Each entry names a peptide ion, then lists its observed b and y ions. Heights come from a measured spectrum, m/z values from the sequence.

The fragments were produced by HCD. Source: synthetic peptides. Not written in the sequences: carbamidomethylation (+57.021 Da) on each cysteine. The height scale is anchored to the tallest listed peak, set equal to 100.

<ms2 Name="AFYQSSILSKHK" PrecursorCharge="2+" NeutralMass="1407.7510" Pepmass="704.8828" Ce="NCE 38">
<peak_mz>147.113 219.113 284.172 382.176 412.267 499.299 612.383 725.467 812.499 899.531 1027.589 1190.653</peak_mz>
<intensity>99.6 100.0 63.8 19.7 17.9 34.8 38.7 14.1 24.4 71.0 24.7 27.1</intensity>
<assignment>"y1" "b2" "y2" "b3" "y3" "y4" "y5" "y6" "y7" "y8" "y9" "y10"</assignment>
</ms2>

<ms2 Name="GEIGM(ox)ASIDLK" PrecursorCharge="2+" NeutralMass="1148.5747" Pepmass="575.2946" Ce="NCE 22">
<peak_mz>147.113 187.071 260.197 300.155 357.177 375.224 397.210 425.721 482.263 488.308 504.212 546.784 646.377 662.281 775.365 793.412 850.434 890.392 963.518 1003.477</peak_mz>
<intensity>7.5 25.0 15.6 17.7 5.9 10.6 3.2 4.0 100.0 4.1 7.2 1.7 19.0 2.1 2.9 11.6 69.9 5.3 16.2 2.7</intensity>
<assignment>"y1" "b2" "y2" "b3" "b4" "y3" "y7²⁺" "y8²⁺" "y9²⁺" "y4" "b5" "y10²⁺" "y6" "b7" "b8" "y7" "y8" "b9" "y9" "b10"</assignment>
</ms2>

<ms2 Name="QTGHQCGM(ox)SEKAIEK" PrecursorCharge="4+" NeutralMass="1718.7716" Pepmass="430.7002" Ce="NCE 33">
<peak_mz>147.113 212.601 230.114 276.155 276.630 294.689 389.239 402.727 424.194 460.277 478.555 497.562 504.755 531.245 552.253 584.770 588.372 717.414 804.446</peak_mz>
<intensity>100.0 7.9 3.5 54.1 7.3 7.6 23.3 34.1 21.6 61.7 20.2 51.9 11.6 13.4 14.0 10.8 34.7 11.8 32.8</intensity>
<assignment>"y1" "b4²⁺" "b2" "y2" "b5²⁺" "y5²⁺" "y3" "y7²⁺" "b4" "y4" "y12³⁺" "y13³⁺" "y9²⁺" "y14³⁺" "b5" "y10²⁺" "y5" "y6" "y7"</assignment>
</ms2>

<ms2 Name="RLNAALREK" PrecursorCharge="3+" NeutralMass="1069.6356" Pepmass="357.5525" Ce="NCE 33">
<peak_mz>147.113 270.192 384.235 432.257 455.272 545.341 616.378 687.415</peak_mz>
<intensity>41.3 83.2 100.0 45.0 73.4 76.7 48.3 19.6</intensity>
<assignment>"y1" "b2" "b3" "y3" "b4" "y4" "y5" "y6"</assignment>
</ms2>